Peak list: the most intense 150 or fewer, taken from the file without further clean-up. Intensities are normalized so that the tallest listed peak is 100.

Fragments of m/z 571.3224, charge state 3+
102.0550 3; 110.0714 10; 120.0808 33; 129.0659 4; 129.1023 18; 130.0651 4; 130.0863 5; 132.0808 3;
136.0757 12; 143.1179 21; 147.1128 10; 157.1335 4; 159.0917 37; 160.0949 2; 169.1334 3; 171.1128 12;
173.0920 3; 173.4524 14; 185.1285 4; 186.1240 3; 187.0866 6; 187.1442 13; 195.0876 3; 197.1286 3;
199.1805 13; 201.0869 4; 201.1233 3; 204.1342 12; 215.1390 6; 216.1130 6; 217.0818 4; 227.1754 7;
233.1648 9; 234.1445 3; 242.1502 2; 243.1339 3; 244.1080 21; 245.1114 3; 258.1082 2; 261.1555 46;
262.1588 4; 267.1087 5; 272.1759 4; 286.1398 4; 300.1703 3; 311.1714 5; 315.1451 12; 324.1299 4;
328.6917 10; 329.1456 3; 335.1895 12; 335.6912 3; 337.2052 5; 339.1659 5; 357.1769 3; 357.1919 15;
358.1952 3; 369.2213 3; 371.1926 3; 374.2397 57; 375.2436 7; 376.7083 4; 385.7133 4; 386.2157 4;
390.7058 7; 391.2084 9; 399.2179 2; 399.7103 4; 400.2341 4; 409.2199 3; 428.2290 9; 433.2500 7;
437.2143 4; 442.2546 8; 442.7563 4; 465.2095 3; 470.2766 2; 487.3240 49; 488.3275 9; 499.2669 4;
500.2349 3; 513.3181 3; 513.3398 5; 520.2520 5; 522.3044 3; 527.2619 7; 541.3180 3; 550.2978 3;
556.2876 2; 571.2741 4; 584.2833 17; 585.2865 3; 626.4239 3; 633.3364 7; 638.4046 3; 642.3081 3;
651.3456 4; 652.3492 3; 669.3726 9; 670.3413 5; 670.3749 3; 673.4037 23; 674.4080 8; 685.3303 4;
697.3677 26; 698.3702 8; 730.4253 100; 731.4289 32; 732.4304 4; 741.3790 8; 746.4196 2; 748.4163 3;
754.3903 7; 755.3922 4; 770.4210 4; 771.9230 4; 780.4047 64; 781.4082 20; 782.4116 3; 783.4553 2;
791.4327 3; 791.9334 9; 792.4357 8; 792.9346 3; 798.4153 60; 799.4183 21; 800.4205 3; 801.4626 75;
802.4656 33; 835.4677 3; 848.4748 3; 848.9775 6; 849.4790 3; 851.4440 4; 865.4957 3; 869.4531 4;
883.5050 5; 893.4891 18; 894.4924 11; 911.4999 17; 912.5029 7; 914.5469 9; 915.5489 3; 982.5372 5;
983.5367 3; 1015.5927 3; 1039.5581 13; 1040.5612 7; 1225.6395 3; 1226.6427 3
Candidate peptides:
* FLEHGITIAGWLLGGK | 99%
Mods: none; Chemical formula: C82H126N20O20; Precursor mass error: -0.2 ppm; Cleavages seen: 11 of 15; Measured neutral mass: 1710.945 Da
Labelled peaks:
m/z 730.4253: y7
m/z 801.4626: y8
m/z 780.4047: b7-H2O
m/z 798.4153: b7
m/z 374.2397: y4
m/z 487.3240: y5
m/z 159.0917: Imm-W
m/z 802.4656: y8 isotope
m/z 120.0808: Imm-F
m/z 731.4289: y7 isotope
m/z 697.3677: b6
m/z 673.4037: y6
m/z 799.4183: b7 isotope
m/z 143.1179: internal GI-CO
m/z 244.1080: internal GW
m/z 781.4082: b7-H2O isotope
m/z 129.1023: y1-H2O
m/z 893.4891: b8-H2O
m/z 584.2833: b5
m/z 911.4999: b8
m/z 357.1919: internal GWL
m/z 1039.5581: b10
m/z 199.1805: internal LL-CO
m/z 187.1442: internal IT-CO
m/z 204.1342: y2
m/z 171.1128: internal GI
m/z 315.1451: internal AGW
m/z 894.4924: b8-H2O isotope
m/z 147.1128: y1
m/z 110.0714: Imm-H
m/z 328.6917: y6-NH3++
m/z 233.1648: a2
m/z 488.3275: y5 isotope
m/z 669.3726: a6
m/z 428.2290: internal IAGW
m/z 914.5469: y9
m/z 698.3702: b6 isotope
m/z 674.4080: y6 isotope
m/z 527.2619: b4
m/z 375.2436: y4 isotope
m/z 390.7058: b7-H2O++
m/z 912.5029: b8 isotope
m/z 1040.5612: b10 isotope
m/z 227.1754: internal LL
m/z 216.1130: internal GW-CO
m/z 215.1390: internal IT
m/z 883.5050: a8
m/z 130.0863: y1-NH3
m/z 982.5372: b9
m/z 337.2052: y6++
m/z 267.1087: internal EH
m/z 770.4210: a7
m/z 185.1285: internal IA
m/z 272.1759: internal WL-CO
m/z 399.7103: b7++
m/z 157.1335: internal IA-CO
m/z 732.4304: y7 2nd isotope
m/z 499.2669: a4
m/z 129.0659: internal AG
m/z 324.1299: internal EHG
m/z 437.2143: internal LEHG
m/z 409.2199: internal HGIT
m/z 585.2865: b5 isotope
m/z 1015.5927: y10
m/z 197.1286: internal IT-H2O
m/z 983.5367: b9 isotope
m/z 243.1339: internal LE
m/z 358.1952: internal GWL isotope
m/z 186.1240: y2-H2O
m/z 800.4205: b7 2nd isotope
m/z 300.1703: internal WL
m/z 915.5489: y9 isotope
m/z 670.3749: a6 isotope
m/z 1225.6395: b11
m/z 102.0550: Imm-E
m/z 245.1114: internal GW isotope
m/z 195.0876: internal HG
m/z 1226.6427: b11 isotope
m/z 782.4116: b7-H2O 2nd isotope
m/z 160.0949: Imm-W isotope
m/z 242.1502: internal IAG
m/z 470.2766: internal GWLL
m/z 556.2876: a5

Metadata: Species in the dataset: Sulfurospirillum multivorans and Sulfurospirillum cavolei NBRC 109482. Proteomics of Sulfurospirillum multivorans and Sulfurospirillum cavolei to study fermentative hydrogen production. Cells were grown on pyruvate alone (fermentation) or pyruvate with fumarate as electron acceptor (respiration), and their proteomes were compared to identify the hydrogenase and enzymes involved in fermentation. Sample conditions: material: cells; extract: crude extract, short SDS gel cleanup. The protein sample was treated with trypsin for digestion. MS/MS on Orbitrap Fusion, fragmentation by HCD.